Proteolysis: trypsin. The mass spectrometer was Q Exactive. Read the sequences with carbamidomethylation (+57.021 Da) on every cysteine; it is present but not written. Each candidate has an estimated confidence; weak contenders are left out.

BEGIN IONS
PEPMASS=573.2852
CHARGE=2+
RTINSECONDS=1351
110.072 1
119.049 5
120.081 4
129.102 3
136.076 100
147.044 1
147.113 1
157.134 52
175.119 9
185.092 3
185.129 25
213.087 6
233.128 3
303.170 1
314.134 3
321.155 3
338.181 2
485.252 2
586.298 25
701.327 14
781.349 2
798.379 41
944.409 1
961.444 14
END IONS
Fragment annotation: 120.081 -> imm. F, 136.076 -> imm. Y, 157.134 -> a2, 175.119 -> y1, 185.092 -> internal PD-CO, 185.129 -> b2, 213.087 -> internal PD, 314.134 -> internal PDT, 321.155 -> y2-NH3, 338.181 -> y2, 485.252 -> y3, 586.298 -> y4, 701.327 -> y5, 781.349 -> y6-NH3, 798.379 -> y6, 944.409 -> y7-NH3, 961.444 -> y7
Matches:
#1 AIYPDTFYR, 0.99
Elemental formula: C55H76N12O15 | Share of listed intensity explained: 95% | Bond coverage: 7 of 8 | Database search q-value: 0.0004 | Observed mass: 1144.556 Da